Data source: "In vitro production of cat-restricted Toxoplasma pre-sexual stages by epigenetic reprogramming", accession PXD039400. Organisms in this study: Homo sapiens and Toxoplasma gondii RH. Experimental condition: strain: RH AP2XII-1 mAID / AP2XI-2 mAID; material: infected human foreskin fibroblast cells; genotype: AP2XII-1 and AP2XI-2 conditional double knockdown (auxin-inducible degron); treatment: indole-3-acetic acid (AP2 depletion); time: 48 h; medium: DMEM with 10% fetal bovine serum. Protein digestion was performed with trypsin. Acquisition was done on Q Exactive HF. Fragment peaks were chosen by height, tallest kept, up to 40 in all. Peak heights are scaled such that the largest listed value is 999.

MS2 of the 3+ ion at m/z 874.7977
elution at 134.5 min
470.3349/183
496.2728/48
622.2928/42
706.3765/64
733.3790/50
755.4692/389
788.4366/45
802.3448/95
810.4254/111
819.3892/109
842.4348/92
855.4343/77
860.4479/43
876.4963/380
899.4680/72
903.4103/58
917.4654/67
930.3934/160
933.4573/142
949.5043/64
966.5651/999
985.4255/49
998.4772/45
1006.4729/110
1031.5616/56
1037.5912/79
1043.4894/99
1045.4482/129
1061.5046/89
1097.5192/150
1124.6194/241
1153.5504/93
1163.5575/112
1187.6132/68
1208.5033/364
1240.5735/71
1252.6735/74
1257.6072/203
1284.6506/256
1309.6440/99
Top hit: LLTPSGYQGPDQIQSAPNPSTPIIK (confidence 0.90)
PTMs: none
Molecular formula: C117H188N30O38
Monoisotopic mass: 2621.3701 Da
Precursor error: +0.5 ppm
Share of listed intensity explained: 45%
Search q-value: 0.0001
Measured neutral mass: 2621.371 Da
Residues whose order the peaks leave open: L1-Q8, P10-Q12, P17-N18, P19-T21, P22-K25
Peak assignments:
470.3349/183 y4
496.2728/48 PSTPI internal
622.2928/42 n/a
706.3765/64 n/a
733.3790/50 n/a
755.4692/389 y7
788.4366/45 n/a
802.3448/95 n/a
810.4254/111 n/a
819.3892/109 n/a
842.4348/92 b8-H2O
855.4343/77 n/a
860.4479/43 b8
876.4963/380 n/a
899.4680/72 b9-H2O
903.4103/58 n/a
917.4654/67 b9
930.3934/160 n/a
933.4573/142 n/a
949.5043/64 n/a
966.5651/999 y9
985.4255/49 n/a
998.4772/45 n/a
1006.4729/110 n/a
1031.5616/56 n/a
1037.5912/79 y10
1043.4894/99 n/a
1045.4482/129 n/a
1061.5046/89 n/a
1097.5192/150 n/a
1124.6194/241 y11
1153.5504/93 n/a
1163.5575/112 n/a
1187.6132/68 n/a
1208.5033/364 n/a
1240.5735/71 b12-NH3
1252.6735/74 y12
1257.6072/203 b12
1284.6506/256 n/a
1309.6440/99 n/a